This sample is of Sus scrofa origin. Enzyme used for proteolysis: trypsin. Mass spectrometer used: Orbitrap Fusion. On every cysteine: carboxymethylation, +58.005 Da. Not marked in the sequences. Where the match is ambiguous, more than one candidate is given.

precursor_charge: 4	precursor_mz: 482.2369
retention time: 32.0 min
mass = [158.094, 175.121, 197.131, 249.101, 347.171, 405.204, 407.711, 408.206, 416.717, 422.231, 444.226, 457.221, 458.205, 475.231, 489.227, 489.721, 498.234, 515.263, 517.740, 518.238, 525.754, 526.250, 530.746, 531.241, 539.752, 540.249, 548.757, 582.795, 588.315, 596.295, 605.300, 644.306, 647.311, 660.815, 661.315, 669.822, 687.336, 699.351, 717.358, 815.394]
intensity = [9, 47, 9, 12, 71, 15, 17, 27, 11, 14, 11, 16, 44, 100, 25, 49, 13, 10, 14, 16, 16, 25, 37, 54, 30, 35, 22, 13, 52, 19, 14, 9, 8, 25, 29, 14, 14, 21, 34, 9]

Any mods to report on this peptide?
Modified: yes (dioxidation on M8).

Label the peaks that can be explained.
175.121 is y1 | 347.171 is y3 | 475.231 is y4 | 588.315 is y5 | 717.358 is y6 | 422.231 is b3 | 416.717 is b7^2 | 498.234 is b8^2 | 548.757 is b9^2 | 605.300 is b10^2 | 669.822 is b11^2 | 158.094 is y1-NH3 | 457.221 is y4-H2O | 458.205 is y4-NH3 | 699.351 is y6-H2O | 249.101 is b2-NH3 | 405.204 is b3-NH3 | 687.336 is b6-NH3 | 815.394 is b7-NH3 | 407.711 is b7-H2O^2 | 408.206 is b7-NH3^2 | 489.227 is b8-H2O^2 | 489.721 is b8-NH3^2 | 539.752 is b9-H2O^2 | 540.249 is b9-NH3^2 | 596.295 is b10-H2O^2 | 660.815 is b11-H2O^2 | 661.315 is b11-H2O^2+i

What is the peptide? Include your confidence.
- QHRPGQQM[+31.9898]TLEIQGDR [90%]

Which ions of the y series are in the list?
y1, y3, y4, y5 and y6.

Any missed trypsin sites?
None present.

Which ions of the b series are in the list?
b3, b7, b8, b9, b10 and b11.